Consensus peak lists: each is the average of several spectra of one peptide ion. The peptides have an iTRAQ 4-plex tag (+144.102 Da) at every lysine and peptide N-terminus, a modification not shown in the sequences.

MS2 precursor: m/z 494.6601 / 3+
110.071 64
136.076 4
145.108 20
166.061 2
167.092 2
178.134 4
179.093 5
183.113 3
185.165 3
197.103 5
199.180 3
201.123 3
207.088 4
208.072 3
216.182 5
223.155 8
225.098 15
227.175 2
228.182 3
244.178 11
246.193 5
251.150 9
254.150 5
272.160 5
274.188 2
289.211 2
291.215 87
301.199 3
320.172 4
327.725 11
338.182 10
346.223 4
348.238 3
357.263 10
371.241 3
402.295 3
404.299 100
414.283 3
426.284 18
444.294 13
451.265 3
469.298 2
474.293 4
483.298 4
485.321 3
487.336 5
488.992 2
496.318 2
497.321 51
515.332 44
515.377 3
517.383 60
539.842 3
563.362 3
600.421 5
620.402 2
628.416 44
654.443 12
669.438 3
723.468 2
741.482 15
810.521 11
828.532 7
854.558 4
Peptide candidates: {"VLSALLSHLIK": "99%"}
Modified residues: only the fixed ones | Explained intensity: 91% | Cleavages seen: 10 of 10
Labelled peaks: 291.215 -> y1, 404.299 -> y2, 517.383 -> y3, 654.443 -> y4, 327.725 -> y4²⁺, 371.241 -> y5²⁺, 854.558 -> y6, 563.362 -> y9²⁺, 244.178 -> b1, 357.263 -> b2, 444.294 -> b3, 515.332 -> b4, 628.416 -> b5, 828.532 -> b7, 483.298 -> b8²⁺, 539.842 -> b9²⁺, 274.188 -> y1-NH3, 426.284 -> b3-H2O, 497.321 -> b4-H2O, 810.521 -> b7-H2O, 474.293 -> b8-H2O²⁺, 216.182 -> a1, 487.336 -> a4, 600.421 -> a5, 741.482 -> prec²⁺, 183.113 -> internal LS-H2O, 197.103 -> internal SH-CO, 199.180 -> internal LL-CO, 201.123 -> internal LS, 207.088 -> internal SH-H2O, 223.155 -> internal HL-CO, 225.098 -> internal SH, 227.175 -> internal LL, 251.150 -> internal HL, 254.150 -> internal LSA-H2O, 272.160 -> internal LSA, 320.172 -> internal LSH-H2O, 338.182 -> internal LSH, 451.265 -> internal LLSH, 110.071 -> imm H, 145.108 -> tag ion

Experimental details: Taxonomy: Plasmodium falciparum. The technique used to fragment the peptides was HCD.